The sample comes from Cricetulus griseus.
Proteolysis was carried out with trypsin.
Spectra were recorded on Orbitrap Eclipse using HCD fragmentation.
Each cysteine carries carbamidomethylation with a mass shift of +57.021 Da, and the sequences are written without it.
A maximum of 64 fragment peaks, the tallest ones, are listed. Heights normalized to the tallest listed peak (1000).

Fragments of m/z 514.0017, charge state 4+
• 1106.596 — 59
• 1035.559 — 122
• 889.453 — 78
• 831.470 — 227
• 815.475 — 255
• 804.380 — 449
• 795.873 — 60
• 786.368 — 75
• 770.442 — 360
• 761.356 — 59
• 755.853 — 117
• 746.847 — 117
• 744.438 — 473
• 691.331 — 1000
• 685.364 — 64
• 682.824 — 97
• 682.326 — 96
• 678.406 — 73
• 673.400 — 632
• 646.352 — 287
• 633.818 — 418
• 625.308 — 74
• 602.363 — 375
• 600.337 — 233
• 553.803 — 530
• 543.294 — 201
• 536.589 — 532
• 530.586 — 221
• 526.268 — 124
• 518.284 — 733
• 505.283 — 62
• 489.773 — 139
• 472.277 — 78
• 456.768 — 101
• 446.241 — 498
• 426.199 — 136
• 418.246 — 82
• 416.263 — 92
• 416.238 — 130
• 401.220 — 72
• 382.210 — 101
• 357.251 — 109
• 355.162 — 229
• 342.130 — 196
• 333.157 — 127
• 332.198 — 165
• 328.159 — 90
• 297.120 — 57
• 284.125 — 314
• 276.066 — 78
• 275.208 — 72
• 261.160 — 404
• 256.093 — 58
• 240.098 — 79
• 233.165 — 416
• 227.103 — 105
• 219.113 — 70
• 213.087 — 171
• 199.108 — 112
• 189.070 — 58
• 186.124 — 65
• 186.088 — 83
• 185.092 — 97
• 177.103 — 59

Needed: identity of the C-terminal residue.
Lysine, symbol K.

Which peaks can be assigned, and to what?
275.208 (y2 +KK), 646.352 (y6), 831.470 (y8 +GK), 416.238 (y8^2+), 489.773 (y9^2+ +F), 1035.559 (y10 +G), 518.284 (y10^2+), 1106.596 (y11 +A), 553.803 (y11^2+), 633.818 (y12^2+ +C), 691.331 (y13^2+ +D), 755.853 (y14^2+ +E), 804.380 (y15^2+ +P), 536.589 (y15^3+), 261.160 (b2 +IF), 332.198 (b3 +A), 446.241 (b4 +N), 543.294 (b5 +P), 625.308 (y12-17^2+), 682.326 (y13-18^2+), 682.824 (y13-17^2+), 746.847 (y14-18^2+), 795.873 (y15-17^2+), 526.268 (b5-17), 233.165 (a2), 418.246 (a4), 186.088 (internal AN), 186.124 (internal GK), 199.108 (internal PE-28), 219.113 (internal FA), 227.103 (internal PE), 276.066 (internal DC), 333.157 (internal FAN), 342.130 (internal PED)

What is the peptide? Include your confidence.
IFANPEDCAGFGKGENAKK, very strong

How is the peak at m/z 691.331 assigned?
m/z 691.331 = y13^2+; the last 13 residues (DCAGFGKGENAKK), charge 2+.

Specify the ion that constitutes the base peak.
m/z 691.331 represents y13^2+, namely the last 13 residues (DCAGFGKGENAKK), charge 2+.

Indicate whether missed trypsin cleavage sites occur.
Number missed: 2, directly after K13 and K18.